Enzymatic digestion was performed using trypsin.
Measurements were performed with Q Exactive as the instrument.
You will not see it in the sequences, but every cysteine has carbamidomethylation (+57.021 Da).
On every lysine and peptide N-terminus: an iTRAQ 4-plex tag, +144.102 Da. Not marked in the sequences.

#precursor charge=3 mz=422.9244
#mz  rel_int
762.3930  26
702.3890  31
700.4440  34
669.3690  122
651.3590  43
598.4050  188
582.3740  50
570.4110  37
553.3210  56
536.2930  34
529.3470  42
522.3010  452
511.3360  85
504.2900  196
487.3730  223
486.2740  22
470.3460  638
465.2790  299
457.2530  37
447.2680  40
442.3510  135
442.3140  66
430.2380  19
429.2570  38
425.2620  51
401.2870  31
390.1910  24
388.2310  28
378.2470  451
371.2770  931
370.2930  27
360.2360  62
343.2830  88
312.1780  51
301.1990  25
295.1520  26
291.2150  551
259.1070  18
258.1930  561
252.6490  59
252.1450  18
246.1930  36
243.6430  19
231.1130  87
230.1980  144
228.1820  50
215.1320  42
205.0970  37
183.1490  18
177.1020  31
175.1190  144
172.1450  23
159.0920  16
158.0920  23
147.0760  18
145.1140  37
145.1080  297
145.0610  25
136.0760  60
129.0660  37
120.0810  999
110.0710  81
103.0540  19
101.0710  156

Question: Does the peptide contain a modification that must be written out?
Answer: No, there is none to report.

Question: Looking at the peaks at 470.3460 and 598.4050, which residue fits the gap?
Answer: Between the peaks lies a gap of 128.0590, matching glutamine (Q), for which the residue mass is 128.0586.

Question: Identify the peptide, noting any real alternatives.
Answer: LIVQFGSSK (confident)

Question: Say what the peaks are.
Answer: 101.0710 [immonium Q], 120.0810 [immonium F], 145.0610 [internal GS], 145.1080 [cleaved tag], 177.1020 [internal FG-CO], 205.0970 [internal FG], 230.1980 [a(1)+], 252.6490 [y(4)-H2O++], 258.1930 [b(1)+], 291.2150 [y(1)+], 343.2830 [a(2)+], 360.2360 [y(2)-H2O+], 371.2770 [b(2)+], 378.2470 [y(2)+], 442.3510 [a(3)+], 447.2680 [y(3)-H2O+], 465.2790 [y(3)+], 470.3460 [b(3)+], 504.2900 [y(4)-H2O+], 522.3010 [y(4)+], 570.4110 [a(4)+], 598.4050 [b(4)+], 651.3590 [y(5)-H2O+], 669.3690 [y(5)+]

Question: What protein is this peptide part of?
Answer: Tryptophan--tRNA ligase, cytoplasmic (Wars1, P32921), residues 107 to 115.

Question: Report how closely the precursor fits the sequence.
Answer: The theoretical m/z is 422.9268, which gives an error of -5.8 ppm.